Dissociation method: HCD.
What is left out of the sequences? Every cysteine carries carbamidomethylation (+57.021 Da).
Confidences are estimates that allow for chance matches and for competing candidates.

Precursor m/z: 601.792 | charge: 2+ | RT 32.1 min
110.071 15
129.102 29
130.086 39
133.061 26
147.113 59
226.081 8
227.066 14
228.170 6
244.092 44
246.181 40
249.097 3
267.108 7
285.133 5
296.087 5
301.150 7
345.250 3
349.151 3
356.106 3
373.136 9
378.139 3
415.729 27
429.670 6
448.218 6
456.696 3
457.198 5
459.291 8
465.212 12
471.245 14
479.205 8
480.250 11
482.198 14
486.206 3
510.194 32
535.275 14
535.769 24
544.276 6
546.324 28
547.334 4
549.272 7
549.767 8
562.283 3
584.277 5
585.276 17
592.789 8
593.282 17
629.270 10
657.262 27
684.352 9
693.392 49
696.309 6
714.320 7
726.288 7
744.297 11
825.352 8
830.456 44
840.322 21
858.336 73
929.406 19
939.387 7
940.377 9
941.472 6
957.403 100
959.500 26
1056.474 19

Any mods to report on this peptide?
None.

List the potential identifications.
DQEHFSNVVK
Match confidence: confident, 99%

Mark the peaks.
{"110.071": "immonium H", "129.102": "y1-H2O", "130.086": "y1-NH3", "147.113": "y1", "226.081": "b2-H2O", "227.066": "b2-NH3", "228.170": "y2-H2O", "244.092": "b2", "246.181": "y2", "249.097": "int(EH-H2O)", "267.108": "int(EH)", "285.133": "int(HF)", "301.150": "int(SNV)", "345.250": "y3", "349.151": "int(FSN)", "356.106": "b3-NH3", "373.136": "b3", "415.729": "y7++", "429.670": "b7++", "448.218": "int(FSNV)", "459.291": "y4", "471.245": "y8-H2O++", "479.205": "b8++", "480.250": "y8++", "482.198": "a4", "486.206": "int(HFSN)", "510.194": "b4", "535.275": "y9-H2O++", "535.769": "y9-NH3++", "544.276": "y9++", "546.324": "y5", "592.789": "parent-H2O++", "593.282": "parent-NH3++", "629.270": "a5", "657.262": "b5", "693.392": "y6", "726.288": "b6-H2O", "744.297": "b6", "830.456": "y7", "840.322": "b7-H2O", "858.336": "b7", "929.406": "a8", "939.387": "b8-H2O", "940.377": "b8-NH3", "957.403": "b8", "959.500": "y8", "1056.474": "b9"}

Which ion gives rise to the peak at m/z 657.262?
Assignment for m/z 657.262: b5, i.e. the first 5 residues (DQEHF), charge 1+.